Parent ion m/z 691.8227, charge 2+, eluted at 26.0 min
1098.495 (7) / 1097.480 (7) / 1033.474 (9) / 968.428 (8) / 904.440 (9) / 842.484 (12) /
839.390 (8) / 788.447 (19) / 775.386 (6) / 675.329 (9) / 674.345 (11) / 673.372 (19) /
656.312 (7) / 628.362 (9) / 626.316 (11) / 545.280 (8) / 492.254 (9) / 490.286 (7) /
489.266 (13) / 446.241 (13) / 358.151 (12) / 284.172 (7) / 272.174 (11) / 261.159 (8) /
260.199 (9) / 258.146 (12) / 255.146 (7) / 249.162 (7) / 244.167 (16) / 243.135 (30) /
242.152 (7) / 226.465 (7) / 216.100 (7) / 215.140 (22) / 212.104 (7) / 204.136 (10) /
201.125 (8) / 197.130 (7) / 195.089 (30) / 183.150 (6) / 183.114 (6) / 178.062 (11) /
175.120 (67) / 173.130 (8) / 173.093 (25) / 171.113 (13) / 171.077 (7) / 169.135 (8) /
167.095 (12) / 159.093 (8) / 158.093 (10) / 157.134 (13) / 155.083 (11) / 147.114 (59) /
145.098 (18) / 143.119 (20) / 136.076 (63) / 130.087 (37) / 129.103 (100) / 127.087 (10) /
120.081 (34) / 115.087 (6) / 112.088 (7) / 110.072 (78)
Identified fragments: y1 = 147.114 | y4 = 490.286 | y7 = 839.390 | y8 = 968.428 | y9 = 1097.480 | b2 = 173.093 | y1-18 = 129.103 | y1-17 = 130.087 | y7-64 = 775.386 | y9-64 = 1033.474 | b2-18 = 155.083 | a2 = 145.098
First choice: TAIEESM[Oxidation]DELTK
Reliability: high, 98%
Alternatives: -
PTMs: oxidation on M7
Calculated monoisotopic mass: 1381.6283 Da
Precursor error: +1.9 ppm
Explained intensity: 28%
Residues whose order the peaks leave open: T1-A2, S6-D8, E9-T11

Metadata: The peptides come from proteins digested with trypsin. The technique used to fragment the peptides was HCD.